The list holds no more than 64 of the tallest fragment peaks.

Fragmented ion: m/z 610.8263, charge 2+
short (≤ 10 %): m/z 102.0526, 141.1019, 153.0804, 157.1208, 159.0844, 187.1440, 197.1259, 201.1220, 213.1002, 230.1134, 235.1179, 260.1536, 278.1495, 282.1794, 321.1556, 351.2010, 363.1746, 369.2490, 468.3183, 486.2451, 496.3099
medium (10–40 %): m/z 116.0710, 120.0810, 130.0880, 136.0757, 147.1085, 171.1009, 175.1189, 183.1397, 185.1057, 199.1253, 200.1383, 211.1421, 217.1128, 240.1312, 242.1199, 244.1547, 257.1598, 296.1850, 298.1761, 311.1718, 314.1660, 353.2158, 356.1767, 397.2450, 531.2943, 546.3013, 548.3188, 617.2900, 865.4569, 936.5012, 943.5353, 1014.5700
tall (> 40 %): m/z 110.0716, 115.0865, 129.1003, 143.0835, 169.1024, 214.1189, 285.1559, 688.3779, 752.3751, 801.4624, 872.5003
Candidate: AAAAALGM(ox)PLYR
Estimated confidence: 0.99
Matched intensity: 53%
Precursor neutral mass: 1219.638 Da
Residues the ladder does not order: G7-M8, P9-Y11
Marked peaks: 115.0865 a2, 136.0757 Y immonium, 143.0835 b2, 175.1189 y1, 214.1189 b3, 257.1598 a4, 285.1559 b4, 321.1556 y2-NH3, 531.2943 y4-NH3, 548.3188 y4, 688.3779 y6-CH4SO, 752.3751 y6, 801.4624 y7-CH4SO, 865.4569 y7, 872.5003 y8-CH4SO, 936.5012 y8, 943.5353 y9-CH4SO, 1014.5700 y10-CH4SO

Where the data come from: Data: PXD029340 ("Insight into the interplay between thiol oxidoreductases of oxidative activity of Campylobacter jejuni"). Species: Campylobacter jejuni subsp. jejuni 81116. Experimental condition: strain: 81116; genome: CP000814; material: cells; extract: periplasmic proteins (osmotic shock, TCA precipitation); medium: BHI with 5% fetal bovine serum; time: 16-18 h; setting: microaerobic, 37 °C. Protein cleavage by trypsin. Recorded on Q Exactive.